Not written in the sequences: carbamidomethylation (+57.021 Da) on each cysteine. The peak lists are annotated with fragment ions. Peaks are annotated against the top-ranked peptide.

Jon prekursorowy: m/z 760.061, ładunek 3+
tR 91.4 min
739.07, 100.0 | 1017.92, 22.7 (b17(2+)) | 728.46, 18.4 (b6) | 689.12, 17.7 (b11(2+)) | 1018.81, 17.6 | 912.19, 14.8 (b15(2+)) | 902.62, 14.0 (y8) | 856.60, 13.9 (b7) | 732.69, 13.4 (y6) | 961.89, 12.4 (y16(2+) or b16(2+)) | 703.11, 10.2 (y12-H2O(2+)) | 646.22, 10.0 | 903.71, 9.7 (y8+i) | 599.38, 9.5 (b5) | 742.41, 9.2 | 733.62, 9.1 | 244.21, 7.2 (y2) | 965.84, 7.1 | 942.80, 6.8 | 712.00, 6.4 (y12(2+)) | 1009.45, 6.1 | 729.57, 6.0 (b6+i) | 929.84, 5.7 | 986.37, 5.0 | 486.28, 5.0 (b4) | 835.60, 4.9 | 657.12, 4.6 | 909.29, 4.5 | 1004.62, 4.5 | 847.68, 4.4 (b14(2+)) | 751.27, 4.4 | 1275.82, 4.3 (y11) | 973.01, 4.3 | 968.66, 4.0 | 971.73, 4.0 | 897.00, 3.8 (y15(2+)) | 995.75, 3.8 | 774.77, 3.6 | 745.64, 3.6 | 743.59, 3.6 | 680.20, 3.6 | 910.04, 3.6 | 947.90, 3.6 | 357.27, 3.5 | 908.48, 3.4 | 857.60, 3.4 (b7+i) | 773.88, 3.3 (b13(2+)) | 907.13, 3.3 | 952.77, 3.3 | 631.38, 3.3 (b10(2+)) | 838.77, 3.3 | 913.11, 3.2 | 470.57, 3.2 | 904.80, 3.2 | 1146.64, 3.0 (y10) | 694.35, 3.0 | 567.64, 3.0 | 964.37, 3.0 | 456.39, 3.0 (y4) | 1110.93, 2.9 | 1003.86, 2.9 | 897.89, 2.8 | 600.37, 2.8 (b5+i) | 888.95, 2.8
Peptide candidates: {"RISEIEKM[+15.9949]EEDGLFEVLPK": "99%"}
Molecular formula: C100H164N24O34S | Calculated mass: 2277.1562 Da | Intensity explained: 43% | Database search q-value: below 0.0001 | From protein: Small ribosomal subunit protein uS2 (rpsB, A6QGF6) | Residues: 113-131 | Protein's organism: Staphylococcus aureus

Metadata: The sample analysed here came from Staphylococcus aureus subsp. aureus str. Newman. The enzyme used for digestion was trypsin. Fragmentation used: CID. Expect fragment mass errors of up to 0.5 m/z.